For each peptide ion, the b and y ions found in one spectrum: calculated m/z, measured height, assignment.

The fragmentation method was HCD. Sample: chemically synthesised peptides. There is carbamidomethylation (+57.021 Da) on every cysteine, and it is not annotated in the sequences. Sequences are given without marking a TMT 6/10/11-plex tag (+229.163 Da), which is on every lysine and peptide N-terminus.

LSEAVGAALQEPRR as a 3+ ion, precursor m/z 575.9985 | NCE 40
175.119 = 619 y1
214.640 = 430 y3^2
279.161 = 20 y4^2
331.220 = 10 y2
343.191 = 30 y5^2
343.254 = 180 b1
399.733 = 90 y6^2
428.273 = 210 y3
430.286 = 120 b2
435.251 = 60 y7^2
470.770 = 50 y8^2
499.281 = 80 y9^2
548.815 = 40 y10^2
557.315 = 50 y4
559.329 = 569 b3
584.333 = 110 y11^2
630.366 = 999 b4
648.855 = 40 y12^2
685.374 = 110 y5
692.371 = 150 y13^2
729.434 = 230 b5
776.438 = 80 b13^2
786.456 = 789 b6
798.458 = 80 y6
857.493 = 340 b7
869.495 = 60 y7
928.530 = 280 b8
940.532 = 80 y8
997.554 = 150 y9
1041.614 = 60 b9
1096.622 = 40 y10
1167.659 = 20 y11
1169.673 = 30 b10
1298.715 = 40 b11
1383.734 = 20 y13
1395.768 = 20 b12

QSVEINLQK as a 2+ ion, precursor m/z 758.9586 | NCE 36
358.229 = 739 b1
376.276 = 689 y1
445.261 = 450 b2
487.298 = 30 y6^2
504.334 = 420 y2
544.329 = 420 b3
617.418 = 300 y3
673.372 = 999 b4
731.461 = 559 y4
786.456 = 450 b5
844.545 = 500 y5
900.499 = 589 b6
973.588 = 420 y6
1013.583 = 360 b7
1072.656 = 120 y7
1141.641 = 300 b8
1159.688 = 689 y8

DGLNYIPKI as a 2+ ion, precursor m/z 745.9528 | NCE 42
345.197 = 250 b1
402.219 = 250 b2
489.360 = 90 y2
515.303 = 190 b3
586.413 = 999 y3
629.346 = 729 b4
680.405 = 30 b8^2
699.497 = 80 y4
792.409 = 549 b5
862.560 = 20 y5
905.493 = 190 b6
976.603 = 10 y6

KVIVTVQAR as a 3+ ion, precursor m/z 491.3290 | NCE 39
175.119 = 779 y1
246.156 = 60 y2
294.218 = 440 b1^2
343.752 = 609 b2^2
374.215 = 90 y3
400.294 = 699 b3^2
449.828 = 460 b4^2
473.283 = 100 y4
500.352 = 999 b5^2
549.886 = 320 b6^2
574.331 = 300 y5
587.428 = 50 b1
613.915 = 270 b7^2
649.434 = 80 b8^2
673.399 = 380 y6
686.497 = 20 b2
786.483 = 220 y7
799.581 = 30 b3
885.552 = 180 y8
898.649 = 20 b4
999.697 = 40 b5

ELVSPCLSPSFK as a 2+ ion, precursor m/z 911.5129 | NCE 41
359.213 = 999 b1
376.276 = 370 y1
472.297 = 899 b2
523.344 = 180 y2
571.365 = 519 b3
610.376 = 60 y3
658.397 = 350 b4
707.429 = 619 y4
794.461 = 210 y5
907.545 = 50 y6
915.481 = 100 b6
1028.565 = 30 b7
1067.576 = 30 y7
1115.597 = 30 b8
1164.628 = 110 y8
1251.661 = 50 y9
1350.729 = 10 y10

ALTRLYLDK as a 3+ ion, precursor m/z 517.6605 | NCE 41
301.207 = 290 b1
336.224 = 310 b4^2
376.276 = 999 y1
392.766 = 40 b5^2
414.291 = 420 b2
474.297 = 110 b6^2
491.303 = 709 y2
515.339 = 200 b3
518.821 = 20 y6^2
530.839 = 70 b7^2
569.345 = 40 y7^2
588.353 = 509 b8^2
604.387 = 569 y3
625.887 = 90 y8^2
671.440 = 20 b4
880.534 = 170 y5
947.588 = 40 b6
1175.699 = 40 b8

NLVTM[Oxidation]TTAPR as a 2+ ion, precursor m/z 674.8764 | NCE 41
175.119 = 320 y1
272.172 = 380 y2
343.209 = 250 y3
344.213 = 999 b1
444.257 = 410 y4
457.297 = 789 b2
545.304 = 170 y5
556.366 = 669 b3
657.413 = 400 b4
804.449 = 40 b5

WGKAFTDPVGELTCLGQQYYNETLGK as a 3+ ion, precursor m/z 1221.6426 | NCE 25
376.276 = 110 y1
433.297 = 180 y2
546.381 = 30 y3
632.858 = 999 b7^2
647.429 = 130 y4
730.919 = 120 b9^2
776.472 = 90 y5
823.951 = 100 b11^2
880.493 = 140 b12^2
890.514 = 130 y6
931.017 = 240 b13^2
952.475 = 40 y14^2
1009.017 = 50 y15^2
1011.032 = 190 b14^2
1053.578 = 190 y7
1067.574 = 420 b15^2
1096.085 = 100 b16^2
1102.049 = 80 y17^2
1160.114 = 290 b17^2
1200.109 = 130 y19^2
1216.641 = 420 y8
1224.143 = 310 b18^2
1264.709 = 140 b7
1305.675 = 210 b19^2
1344.700 = 100 y9
1387.207 = 110 b20^2
1508.749 = 80 b22^2
1529.780 = 130 y11
1559.273 = 60 b23^2
1615.815 = 50 b24^2